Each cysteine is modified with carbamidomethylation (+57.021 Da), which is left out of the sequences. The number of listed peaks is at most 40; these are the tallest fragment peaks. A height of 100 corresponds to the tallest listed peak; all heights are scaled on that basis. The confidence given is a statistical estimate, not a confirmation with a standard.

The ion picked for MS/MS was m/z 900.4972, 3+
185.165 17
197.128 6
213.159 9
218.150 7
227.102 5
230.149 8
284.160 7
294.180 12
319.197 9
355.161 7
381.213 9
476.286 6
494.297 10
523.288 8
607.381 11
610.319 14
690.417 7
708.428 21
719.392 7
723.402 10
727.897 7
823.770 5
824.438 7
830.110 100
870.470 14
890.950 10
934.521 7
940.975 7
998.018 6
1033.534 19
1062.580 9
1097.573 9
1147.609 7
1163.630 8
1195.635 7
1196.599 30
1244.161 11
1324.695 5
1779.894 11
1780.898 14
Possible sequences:
- VLPPVSILTPEQTKYYFLSGFTAK, probability 0.99
Calculated monoisotopic mass: 2698.4622 Da
Precursor error: +2.8 ppm
Matched intensity: 53%
Bonds covered: 14 of 23
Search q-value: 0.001
Measured neutral mass: 2698.470 Da
Ion assignments:
- 1196.60: y(10)
- 1033.53: y(9)
- 185.17: a(2)
- 870.47: y(8)
- 1780.90: y(15) iso1
- 610.32: y(6)
- 294.18: int(PPV)
- 607.38: int(PPVSIL)
- 1779.89: y(15)
- 1244.16: y(22)++
- 723.40: y(7)
- 494.30: int(PPVSI)
- 1097.57: y(19)++
- 319.20: y(3)
- 213.16: b(2)
- 381.21: int(PPVS)
- 523.29: y(5)
- 355.16: int(PEQ)
- 1195.64: y(21)++
- 284.16: int(PVS)
- 218.15: y(2)
- 940.98: y(16)++
- 1324.70: y(11)

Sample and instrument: The protein sample was treated with trypsin for digestion. Tandem mass spectra were obtained on Q Exactive HF.